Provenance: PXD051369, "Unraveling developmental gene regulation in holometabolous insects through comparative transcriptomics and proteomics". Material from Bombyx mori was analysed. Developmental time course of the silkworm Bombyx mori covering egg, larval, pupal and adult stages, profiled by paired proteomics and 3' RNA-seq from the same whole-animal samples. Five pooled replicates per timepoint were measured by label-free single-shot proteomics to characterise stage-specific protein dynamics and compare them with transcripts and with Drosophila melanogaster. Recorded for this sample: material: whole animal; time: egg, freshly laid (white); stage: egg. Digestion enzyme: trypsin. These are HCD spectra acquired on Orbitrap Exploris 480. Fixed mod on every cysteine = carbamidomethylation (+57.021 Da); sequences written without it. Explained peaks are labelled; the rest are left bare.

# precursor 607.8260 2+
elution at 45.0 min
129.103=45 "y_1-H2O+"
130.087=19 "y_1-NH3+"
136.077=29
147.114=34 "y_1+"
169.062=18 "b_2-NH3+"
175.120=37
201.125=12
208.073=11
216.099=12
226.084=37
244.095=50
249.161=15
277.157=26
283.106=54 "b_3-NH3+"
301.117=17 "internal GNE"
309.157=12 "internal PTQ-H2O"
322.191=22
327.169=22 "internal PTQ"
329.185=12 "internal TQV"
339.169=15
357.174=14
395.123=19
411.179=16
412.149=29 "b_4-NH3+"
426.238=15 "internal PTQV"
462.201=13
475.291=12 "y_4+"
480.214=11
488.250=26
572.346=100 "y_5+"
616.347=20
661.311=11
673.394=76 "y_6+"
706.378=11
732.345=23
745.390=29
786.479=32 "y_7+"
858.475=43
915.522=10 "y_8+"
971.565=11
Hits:
1. QGNELTPTQVK 99%
Modified residues: none
Backbone bonds with an ion: 6 of 10
From protein: Uncharacterized protein (101745703, A0A8R2AF86)
Protein positions: 38-48